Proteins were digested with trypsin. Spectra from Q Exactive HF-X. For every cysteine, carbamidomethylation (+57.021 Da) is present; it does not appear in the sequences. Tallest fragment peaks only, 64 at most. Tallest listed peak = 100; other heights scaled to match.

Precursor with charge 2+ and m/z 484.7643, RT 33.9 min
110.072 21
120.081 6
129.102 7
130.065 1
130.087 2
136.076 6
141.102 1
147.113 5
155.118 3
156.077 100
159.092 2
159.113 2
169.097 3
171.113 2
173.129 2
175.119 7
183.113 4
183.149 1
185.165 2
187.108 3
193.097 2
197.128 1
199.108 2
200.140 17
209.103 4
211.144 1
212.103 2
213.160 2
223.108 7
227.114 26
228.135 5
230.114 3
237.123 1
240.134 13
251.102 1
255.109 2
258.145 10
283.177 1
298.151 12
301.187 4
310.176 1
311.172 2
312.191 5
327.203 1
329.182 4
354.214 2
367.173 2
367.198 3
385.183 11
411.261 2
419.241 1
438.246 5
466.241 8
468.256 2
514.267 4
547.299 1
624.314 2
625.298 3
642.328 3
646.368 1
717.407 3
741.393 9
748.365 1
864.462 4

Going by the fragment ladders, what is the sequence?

From precursor m/z 484.7643 and charge 2+, the neutral mass comes to 967.514 Da.

Stepping through the y ions from the C-terminus, beginning from water plus a proton (19.018):
y1 147.113: +128.095 = K
y2 310.176: +163.063 = Y
y3 367.198: +57.022 = G
y4 514.267: +147.069 = F
y5 642.328: +128.061 = Q
y6 741.393: +99.065 = V
Gap between the last y ion and the whole peptide (MH+): 227.13 = possibly A + R, or L/I + N, or Q + V

In the b series, reading runs from the N-terminus and begins at a proton (1.007):
b2 228.135: +227.128 = possibly A + R, or L/I + N, or Q + V
b3 327.203: +99.068 = V

Partial sequence: {227.128}VQFGYK.

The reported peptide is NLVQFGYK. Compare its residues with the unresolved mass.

- NL: calculated 227.127, observed 227.128
The peptide's calculated mass is 967.513 Da.

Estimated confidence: secure, 99%
Fragment annotation: F immonium 120.08, y1-H2O+ 129.10, y1-NH3+ 130.09, Y immonium 136.08, y1+ 147.11, a2+ 200.14, b2+ 228.14, y2+ 310.18, b3+ 327.20, y3+ 367.20, y4+ 514.27, y5-NH3+ 625.30, y5+ 642.33, y6+ 741.39